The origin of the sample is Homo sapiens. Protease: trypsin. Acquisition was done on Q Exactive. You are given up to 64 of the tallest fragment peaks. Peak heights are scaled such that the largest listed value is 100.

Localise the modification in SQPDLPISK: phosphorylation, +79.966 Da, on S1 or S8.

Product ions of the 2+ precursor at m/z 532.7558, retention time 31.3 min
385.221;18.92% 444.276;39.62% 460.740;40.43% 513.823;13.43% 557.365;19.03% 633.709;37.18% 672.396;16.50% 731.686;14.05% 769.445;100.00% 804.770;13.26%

Answer: S1 (S[+79.9663]QPDLPISK). S1, not S8, is consistent with y4 at 444.276, y5 at 557.365 and y7 at 769.445.

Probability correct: 99%
Peak labels:
ion	m/z
y4	444.276
y5 +L	557.365
y6 +D	672.396
y7 +P	769.445
y7++	385.221